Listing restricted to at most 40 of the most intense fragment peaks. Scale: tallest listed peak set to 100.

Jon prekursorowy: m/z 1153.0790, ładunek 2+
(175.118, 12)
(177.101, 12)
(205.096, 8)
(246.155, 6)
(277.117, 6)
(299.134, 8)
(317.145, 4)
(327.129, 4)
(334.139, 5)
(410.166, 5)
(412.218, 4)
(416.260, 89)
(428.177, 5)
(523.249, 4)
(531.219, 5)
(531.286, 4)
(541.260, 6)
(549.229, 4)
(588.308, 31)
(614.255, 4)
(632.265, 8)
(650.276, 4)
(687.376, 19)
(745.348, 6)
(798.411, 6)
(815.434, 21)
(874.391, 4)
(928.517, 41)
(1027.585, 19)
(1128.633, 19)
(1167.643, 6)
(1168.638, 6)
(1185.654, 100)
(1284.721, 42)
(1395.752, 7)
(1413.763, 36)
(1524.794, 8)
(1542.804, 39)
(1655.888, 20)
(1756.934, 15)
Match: GFESGATLEEVGTVLQVGDGIAR
Estimated probability: 0.99
Calculated mass: 2304.1598 Da; Cleavages seen: 18 of 22; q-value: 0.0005; Observed mass: 2304.143 Da; Cleavage: one end was not made by the enzyme; Residues the ladder does not order: G1-F2, S4-A6, G20-I21
Matched peaks: 175.118 -> y1, 177.101 -> a2, 205.096 -> b2, 246.155 -> y2, 277.117 -> int FE, 317.145 -> int SGAT, 334.139 -> b3, 416.260 -> y4, 531.219 -> b6-H2O, 531.286 -> y5, 549.229 -> b6, 588.308 -> y6, 632.265 -> b7-H2O, 650.276 -> b7, 687.376 -> y7, 745.348 -> b8-H2O, 798.411 -> y8-NH3, 815.434 -> y8, 874.391 -> b9-H2O, 928.517 -> y9, 1027.585 -> y10, 1128.633 -> y11, 1167.643 -> y12-H2O, 1168.638 -> y12-NH3, 1185.654 -> y12, 1284.721 -> y13, 1395.752 -> y14-H2O, 1413.763 -> y14, 1524.794 -> y15-H2O, 1542.804 -> y15, 1655.888 -> y16, 1756.934 -> y17

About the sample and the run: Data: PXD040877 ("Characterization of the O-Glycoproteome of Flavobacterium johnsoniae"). Organism: Flavobacterium johnsoniae UW101. Sample details: strain: UW101; material: soluble fraction; extract: SDS-PAGE gel bands, trypsin digest. Digestion protease: trypsin. Data acquired on Orbitrap Fusion Lumos.